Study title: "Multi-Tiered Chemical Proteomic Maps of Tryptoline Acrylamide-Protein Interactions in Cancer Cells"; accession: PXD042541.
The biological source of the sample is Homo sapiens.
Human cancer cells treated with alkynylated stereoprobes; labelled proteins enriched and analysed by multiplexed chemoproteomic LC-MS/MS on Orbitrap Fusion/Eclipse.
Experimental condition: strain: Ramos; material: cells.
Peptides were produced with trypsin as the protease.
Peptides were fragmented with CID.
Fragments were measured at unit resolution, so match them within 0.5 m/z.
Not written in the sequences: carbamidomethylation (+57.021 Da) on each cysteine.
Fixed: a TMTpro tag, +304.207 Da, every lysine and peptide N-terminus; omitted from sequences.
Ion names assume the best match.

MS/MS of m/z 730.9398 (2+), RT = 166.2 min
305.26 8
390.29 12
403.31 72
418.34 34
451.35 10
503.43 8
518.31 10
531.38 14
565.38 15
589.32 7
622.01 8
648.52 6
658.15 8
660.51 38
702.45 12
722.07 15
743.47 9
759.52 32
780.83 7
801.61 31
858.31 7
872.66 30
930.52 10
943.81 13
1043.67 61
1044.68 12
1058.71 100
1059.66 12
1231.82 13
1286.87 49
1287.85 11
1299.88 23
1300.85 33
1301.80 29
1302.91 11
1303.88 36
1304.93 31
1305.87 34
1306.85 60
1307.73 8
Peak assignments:
- a1, 390.29
- y3, 403.31
- b1, 418.34
- a2, 503.43
- y4, 518.31
- b2, 531.38
- y5, 589.32
- b3, 660.51
- y6, 702.45
- parent-H2O^2, 722.07
- b4, 759.52
- y7, 801.61
- b5, 872.66
- y8, 930.52
- b6, 943.81
- y9, 1043.67
- y9 13C, 1044.68
- b7, 1058.71
- b7 13C, 1059.66
- b9, 1286.87
- b9 13C, 1287.85
Leading candidate: LLEVLADLDR
Confidence in the match: 99%
Precursor error: +5.4 ppm | Share of listed intensity explained: 62% | Bond coverage: 8 of 9 | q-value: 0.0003